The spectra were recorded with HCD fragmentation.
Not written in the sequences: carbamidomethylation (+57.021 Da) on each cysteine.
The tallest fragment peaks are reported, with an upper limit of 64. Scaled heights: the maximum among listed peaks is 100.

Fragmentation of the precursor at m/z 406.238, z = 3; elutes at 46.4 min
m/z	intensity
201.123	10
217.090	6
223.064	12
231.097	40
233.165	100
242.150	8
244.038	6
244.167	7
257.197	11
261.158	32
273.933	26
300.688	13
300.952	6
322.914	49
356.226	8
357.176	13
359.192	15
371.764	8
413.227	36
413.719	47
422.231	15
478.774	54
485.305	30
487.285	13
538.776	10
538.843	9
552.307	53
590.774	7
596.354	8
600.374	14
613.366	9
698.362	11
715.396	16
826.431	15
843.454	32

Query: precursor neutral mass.
With 1.00728 as the proton mass, (m/z − 1.00728) × 3 = 1215.692 Da.

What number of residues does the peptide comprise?
Residue count: 10.

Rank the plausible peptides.
IFLQDIKKPD
Confidence in the match: 0.99

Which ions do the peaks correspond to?
231.097 = y2+ | 233.165 = a2+ | 242.150 = int. LQ | 257.197 = int. KK | 261.158 = b2+ | 300.688 = y5++ | 357.176 = int. LQD | 359.192 = y3+ | 413.227 = y7-H2O++ | 413.719 = y7-NH3++ | 422.231 = y7++ | 478.774 = y8++ | 485.305 = int. DIKK | 487.285 = y4+ | 552.307 = y9++ | 600.374 = y5+ | 715.396 = y6+ | 826.431 = y7-NH3+ | 843.454 = y7+

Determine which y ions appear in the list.
y2, y3, y4, y5, y6, y7, y8 and y9.

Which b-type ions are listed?
b2.